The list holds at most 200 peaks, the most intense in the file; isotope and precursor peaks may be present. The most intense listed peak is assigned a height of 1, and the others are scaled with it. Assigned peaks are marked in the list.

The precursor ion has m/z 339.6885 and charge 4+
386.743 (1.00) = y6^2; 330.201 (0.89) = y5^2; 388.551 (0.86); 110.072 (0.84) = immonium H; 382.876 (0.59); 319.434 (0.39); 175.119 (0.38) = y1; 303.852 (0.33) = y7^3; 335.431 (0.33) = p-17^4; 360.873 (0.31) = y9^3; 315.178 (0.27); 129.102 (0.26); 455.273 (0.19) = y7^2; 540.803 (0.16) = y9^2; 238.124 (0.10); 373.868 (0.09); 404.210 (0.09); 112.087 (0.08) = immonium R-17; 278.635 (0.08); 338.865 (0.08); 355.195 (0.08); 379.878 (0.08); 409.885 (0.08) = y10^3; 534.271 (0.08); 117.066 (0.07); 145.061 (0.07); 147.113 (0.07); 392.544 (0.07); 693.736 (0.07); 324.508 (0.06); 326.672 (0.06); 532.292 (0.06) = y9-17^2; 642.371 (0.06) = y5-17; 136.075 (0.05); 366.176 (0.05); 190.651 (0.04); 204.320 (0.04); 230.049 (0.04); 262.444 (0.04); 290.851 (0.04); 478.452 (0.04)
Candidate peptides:
#1 KM(ox)GNHLTNLRR	confident, 99%
Mods: oxidation on M2; Precursor error: -0.2 ppm; Explained intensity: 55%; Stretches of unproven order: G3-N4, T7-R10

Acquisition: organism=Mus musculus. Proteins were digested with trypsin. Instrument | Q Exactive.